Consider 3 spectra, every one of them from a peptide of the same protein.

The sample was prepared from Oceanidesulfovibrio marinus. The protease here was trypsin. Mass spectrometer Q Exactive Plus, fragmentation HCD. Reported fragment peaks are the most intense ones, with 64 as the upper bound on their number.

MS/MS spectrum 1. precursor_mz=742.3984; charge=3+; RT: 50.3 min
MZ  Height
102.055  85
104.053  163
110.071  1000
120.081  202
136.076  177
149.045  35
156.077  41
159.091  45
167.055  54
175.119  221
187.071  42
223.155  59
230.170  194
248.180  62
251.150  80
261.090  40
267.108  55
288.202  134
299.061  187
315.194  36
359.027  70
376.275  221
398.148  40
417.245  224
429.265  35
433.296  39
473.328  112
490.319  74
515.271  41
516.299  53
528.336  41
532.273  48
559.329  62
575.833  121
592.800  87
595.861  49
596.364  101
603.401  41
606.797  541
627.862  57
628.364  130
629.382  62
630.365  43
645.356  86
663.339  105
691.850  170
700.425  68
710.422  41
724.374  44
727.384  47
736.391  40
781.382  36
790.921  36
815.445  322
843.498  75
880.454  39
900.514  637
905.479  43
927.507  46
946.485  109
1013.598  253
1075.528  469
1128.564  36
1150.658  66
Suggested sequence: (tmt)-AQSLADMEHLGVVIDLER 99%
Identified fragments: {"immonium E": 102.055, "immonium M": 104.053, "immonium H": 110.071, "y(1)": 175.119, "AD internal": 187.071, "HL-CO internal": 223.155, "whole tag": 230.170, "HL internal": 251.150, "ME internal": 261.090, "EH internal": 267.108, "MEH internal": 398.148, "y(3)": 417.245, "b(2)": 429.265, "b(3)": 516.299, "y(4)": 532.273, "y(10)^2+": 575.833, "b(9)^2+": 606.797, "b(4)": 629.382, "y(5)": 645.356, "b(10)^2+": 663.339, "b(11)^2+": 691.850, "b(5)": 700.425, "p-H2O^3+": 736.391, "b(13)^2+": 790.921, "b(6)": 815.445, "y(7)": 843.498, "y(8)": 900.514, "b(7)": 946.485, "y(9)": 1013.598, "b(8)": 1075.528, "y(10)": 1150.658}

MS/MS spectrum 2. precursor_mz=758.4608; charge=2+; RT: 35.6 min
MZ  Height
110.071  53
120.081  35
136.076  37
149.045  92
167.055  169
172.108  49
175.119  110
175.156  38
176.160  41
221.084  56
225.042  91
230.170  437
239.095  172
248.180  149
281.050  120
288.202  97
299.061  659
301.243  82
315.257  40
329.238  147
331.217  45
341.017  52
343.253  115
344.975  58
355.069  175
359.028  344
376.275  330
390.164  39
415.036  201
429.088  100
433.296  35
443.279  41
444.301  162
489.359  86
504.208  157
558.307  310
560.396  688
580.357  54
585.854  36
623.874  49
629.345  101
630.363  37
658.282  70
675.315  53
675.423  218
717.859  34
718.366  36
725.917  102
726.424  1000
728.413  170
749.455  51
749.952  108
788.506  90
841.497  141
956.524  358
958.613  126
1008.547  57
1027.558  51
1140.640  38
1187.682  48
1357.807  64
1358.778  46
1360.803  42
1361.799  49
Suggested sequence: (tmt)-VNDAVIDAIK(tmt) 99%
Identified fragments: {"whole tag": 230.170, "a(1)": 301.243, "b(1)": 329.238, "y(1)": 376.275, "b(2)": 443.279, "y(2)": 489.359, "b(3)": 558.307, "y(3)": 560.396, "b(4)": 629.345, "y(4)": 675.423, "b(5)": 728.413, "p-H2O^2+": 749.455, "p-NH3^2+": 749.952, "y(5)": 788.506, "b(6)": 841.497, "b(7)": 956.524, "y(7)": 958.613, "b(8)": 1027.558, "b(9)": 1140.640, "y(9)": 1187.682}

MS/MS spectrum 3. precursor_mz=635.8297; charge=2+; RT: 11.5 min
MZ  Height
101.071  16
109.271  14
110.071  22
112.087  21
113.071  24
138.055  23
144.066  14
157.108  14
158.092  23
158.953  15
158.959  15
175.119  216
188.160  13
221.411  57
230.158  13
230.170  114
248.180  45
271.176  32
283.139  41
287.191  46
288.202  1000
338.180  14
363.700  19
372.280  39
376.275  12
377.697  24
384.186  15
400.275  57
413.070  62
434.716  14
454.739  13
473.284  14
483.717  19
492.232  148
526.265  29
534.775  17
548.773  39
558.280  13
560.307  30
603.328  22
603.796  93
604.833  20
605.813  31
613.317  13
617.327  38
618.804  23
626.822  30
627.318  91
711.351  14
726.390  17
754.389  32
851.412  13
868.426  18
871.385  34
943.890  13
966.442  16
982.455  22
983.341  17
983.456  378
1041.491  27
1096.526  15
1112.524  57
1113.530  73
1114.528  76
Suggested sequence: (tmt)-GIC(cam)GHNDLR 99%
Identified fragments: {"immonium H": 110.071, "immonium R-NH3": 112.087, "y(1)-H2O": 157.108, "y(1)-NH3": 158.092, "y(1)": 175.119, "whole tag": 230.170, "y(2)-NH3": 271.176, "b(1)": 287.191, "y(2)": 288.202, "a(2)": 372.280, "b(5)^2+": 377.697, "b(2)": 400.275, "b(6)^2+": 434.716, "b(7)-NH3^2+": 483.717, "b(7)^2+": 492.232, "b(8)^2+": 548.773, "b(3)": 560.307, "b(4)": 617.327, "p-H2O^2+": 626.822, "p-NH3^2+": 627.318, "y(6)": 711.351, "a(5)": 726.390, "b(5)": 754.389, "b(6)": 868.426, "y(7)": 871.385, "b(7)": 983.456}

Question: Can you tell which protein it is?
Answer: Acetate kinase (ackA, A0A6P1ZHA9).

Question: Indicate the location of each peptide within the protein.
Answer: VNDAVIDAIK (112-121), GICGHNDLR (283-291), AQSLADMEHLGVVIDLER (347-364).

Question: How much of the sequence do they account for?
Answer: The peptides include 37 of the 404 residues of the protein (9%).